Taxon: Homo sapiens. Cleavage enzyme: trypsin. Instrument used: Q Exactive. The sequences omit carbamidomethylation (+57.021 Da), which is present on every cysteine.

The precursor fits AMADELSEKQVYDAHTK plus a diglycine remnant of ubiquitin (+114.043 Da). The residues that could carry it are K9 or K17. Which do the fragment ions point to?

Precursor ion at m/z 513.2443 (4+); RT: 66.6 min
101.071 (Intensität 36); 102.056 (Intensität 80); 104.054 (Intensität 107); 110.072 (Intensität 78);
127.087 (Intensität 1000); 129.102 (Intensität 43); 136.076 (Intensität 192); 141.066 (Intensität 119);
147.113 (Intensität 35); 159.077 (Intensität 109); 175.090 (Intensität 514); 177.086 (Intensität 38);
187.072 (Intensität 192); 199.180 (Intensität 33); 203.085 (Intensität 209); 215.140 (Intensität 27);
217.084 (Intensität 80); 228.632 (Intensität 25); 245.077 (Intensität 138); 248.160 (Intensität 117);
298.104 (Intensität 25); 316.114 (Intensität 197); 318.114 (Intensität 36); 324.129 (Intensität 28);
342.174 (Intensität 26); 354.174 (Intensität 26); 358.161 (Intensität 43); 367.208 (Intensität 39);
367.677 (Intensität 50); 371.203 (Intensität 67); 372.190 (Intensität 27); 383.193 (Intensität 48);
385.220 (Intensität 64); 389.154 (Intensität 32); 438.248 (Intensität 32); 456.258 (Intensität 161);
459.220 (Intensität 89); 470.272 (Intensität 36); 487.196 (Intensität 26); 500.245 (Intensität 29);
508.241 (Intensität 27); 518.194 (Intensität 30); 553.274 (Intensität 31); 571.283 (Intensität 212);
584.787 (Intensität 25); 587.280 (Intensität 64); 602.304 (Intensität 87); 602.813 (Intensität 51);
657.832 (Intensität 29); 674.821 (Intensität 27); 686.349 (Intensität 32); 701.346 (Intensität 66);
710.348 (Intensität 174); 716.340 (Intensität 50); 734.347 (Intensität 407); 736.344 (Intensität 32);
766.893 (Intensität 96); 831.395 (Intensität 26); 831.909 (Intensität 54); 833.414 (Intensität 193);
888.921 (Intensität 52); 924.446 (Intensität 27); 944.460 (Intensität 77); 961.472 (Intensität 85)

The site that agrees with y5 at 571.283, y6 at 734.347 and y7 at 833.414 is K9 and not K17. The modification lies on K9, hence AMADELSEK(gg)QVYDAHTK.

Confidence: 99%
Peak assignments: imm. Q = 101.071; imm. E = 102.056; imm. M = 104.054; imm. H = 110.072; y1-H2O = 129.102; imm. Y = 136.076; y1 = 147.113; int AD-CO = 159.077; a2 = 175.090; int AD = 187.072; b2 = 203.085; int SE = 217.084; y4(2+) = 228.632; int DE = 245.077; y2 = 248.160; int ADE-H2O = 298.104; int ADE = 316.114; int MAD = 318.114; int DAH = 324.129; int DEL = 358.161; y3-H2O = 367.208; y6(2+) = 367.677; int K(gg)Q = 371.203; int EK(gg) = 372.190; y3 = 385.220; b4 = 389.154; y4-H2O = 438.248; y4 = 456.258; int SEK(gg) = 459.220; int K(gg)QV = 470.272; int YDAH = 487.196; int EK(gg)Q = 500.245; b5 = 518.194; y5-H2O = 553.274; y5 = 571.283; int SEK(gg)Q = 587.280; y9(2+) = 602.304; y10-H2O(2+) = 657.832; y11-H2O(2+) = 701.346; y11(2+) = 710.348; y6-H2O = 716.340; y6 = 734.347; y12(2+) = 766.893; y7 = 833.414; y14(2+) = 888.921; y15(2+) = 924.446; y8 = 961.472